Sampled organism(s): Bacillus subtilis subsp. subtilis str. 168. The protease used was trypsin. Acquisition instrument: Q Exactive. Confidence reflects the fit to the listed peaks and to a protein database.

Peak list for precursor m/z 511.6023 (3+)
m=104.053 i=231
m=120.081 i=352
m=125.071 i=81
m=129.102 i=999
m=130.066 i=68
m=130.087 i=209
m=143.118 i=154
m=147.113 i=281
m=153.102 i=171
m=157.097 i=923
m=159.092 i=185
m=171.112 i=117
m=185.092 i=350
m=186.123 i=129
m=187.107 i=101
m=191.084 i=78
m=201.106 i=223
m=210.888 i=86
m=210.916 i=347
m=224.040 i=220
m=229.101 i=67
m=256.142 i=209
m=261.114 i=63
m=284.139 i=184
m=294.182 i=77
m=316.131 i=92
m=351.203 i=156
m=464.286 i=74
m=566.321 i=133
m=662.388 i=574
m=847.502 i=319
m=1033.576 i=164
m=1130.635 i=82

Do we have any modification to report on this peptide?
None to report.

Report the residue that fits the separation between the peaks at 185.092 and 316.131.
The distance between the peaks is 131.039, which fits the residue mass of methionine (M), 131.040.

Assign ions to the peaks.
104.053  imm(M)
120.081  imm(F)
129.102  y_1-H2O+
130.087  y_1-NH3+
143.118  int. LG-CO
147.113  y_1+
157.097  a_2+
159.092  imm(W)
171.112  int. LG
185.092  b_2+
186.123  int. GK
201.106  int. PM-CO
229.101  int. PM
256.142  int. PW-CO
284.139  int. PW
294.182  y_2+
316.131  b_3+
351.203  y_3+
464.286  y_4+
662.388  y_6+
847.502  y_8+
1033.576  y_9+
1130.635  y_10+

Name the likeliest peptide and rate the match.
1) SPMSPWGKPTLGFK - secure

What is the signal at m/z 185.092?
Assignment for m/z 185.092: b_2+, i.e. the first 2 residues (SP), charge 1+.